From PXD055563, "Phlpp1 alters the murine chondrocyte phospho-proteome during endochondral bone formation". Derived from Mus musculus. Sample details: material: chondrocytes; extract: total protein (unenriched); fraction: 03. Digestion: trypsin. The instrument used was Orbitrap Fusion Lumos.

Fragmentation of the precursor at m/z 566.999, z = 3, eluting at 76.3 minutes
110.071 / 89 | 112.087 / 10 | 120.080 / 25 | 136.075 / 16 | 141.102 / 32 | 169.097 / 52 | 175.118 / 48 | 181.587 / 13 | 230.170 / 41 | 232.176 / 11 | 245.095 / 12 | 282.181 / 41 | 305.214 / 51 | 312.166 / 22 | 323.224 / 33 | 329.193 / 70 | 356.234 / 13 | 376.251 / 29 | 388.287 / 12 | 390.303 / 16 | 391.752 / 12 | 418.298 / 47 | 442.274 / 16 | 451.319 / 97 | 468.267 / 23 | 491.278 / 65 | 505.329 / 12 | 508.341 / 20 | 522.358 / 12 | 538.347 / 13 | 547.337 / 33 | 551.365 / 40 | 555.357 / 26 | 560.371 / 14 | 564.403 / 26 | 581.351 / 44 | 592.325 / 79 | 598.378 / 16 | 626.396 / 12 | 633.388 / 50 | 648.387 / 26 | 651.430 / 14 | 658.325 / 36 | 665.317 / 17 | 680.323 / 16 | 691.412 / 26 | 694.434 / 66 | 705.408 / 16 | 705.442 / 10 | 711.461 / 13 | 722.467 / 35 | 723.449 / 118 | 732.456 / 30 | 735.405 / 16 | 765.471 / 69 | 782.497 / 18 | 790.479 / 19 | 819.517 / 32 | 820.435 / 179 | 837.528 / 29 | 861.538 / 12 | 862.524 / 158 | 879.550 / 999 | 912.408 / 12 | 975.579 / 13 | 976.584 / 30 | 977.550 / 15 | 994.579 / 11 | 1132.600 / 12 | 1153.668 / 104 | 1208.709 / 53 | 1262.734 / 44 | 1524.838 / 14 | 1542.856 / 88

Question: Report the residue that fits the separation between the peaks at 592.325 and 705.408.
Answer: The match is leucine or isoleucine (L/I): gap 113.083, residue mass 113.084.

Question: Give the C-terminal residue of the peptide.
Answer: Arginine, R.

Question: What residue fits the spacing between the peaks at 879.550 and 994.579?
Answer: The observed gap, 115.029, agrees with the residue mass of aspartate (D), 115.027.

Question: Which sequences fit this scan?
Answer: [+304.2071]-ADTLDPALLRPGR
Chance of being right: 0.99

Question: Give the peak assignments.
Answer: {"879.550": "y_8+", "820.435": "b_5+", "862.524": "y_8-NH3+", "592.325": "b_3+", "329.193": "y_3+", "765.471": "y_7-NH3+", "694.434": "y_6-NH3+", "491.278": "b_2+", "1208.709": "y_11+", "169.097": "PA internal", "305.214": "cleaved tag", "175.118": "y_1+", "581.351": "y_5-NH3+", "282.181": "PAL internal", "551.365": "PALLR internal", "141.102": "PA-CO internal", "376.251": "b_1+", "468.267": "y_4-NH3+", "312.166": "y_3-NH3+", "782.497": "y_7+", "705.408": "b_4+", "598.378": "y_5+", "977.550": "y_9-NH3+", "356.234": "y_6++", "711.461": "y_6+", "391.752": "y_7++", "994.579": "y_9+", "112.087": "imm. R-NH3"}

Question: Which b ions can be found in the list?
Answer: b1, b2, b3, b4 and b5.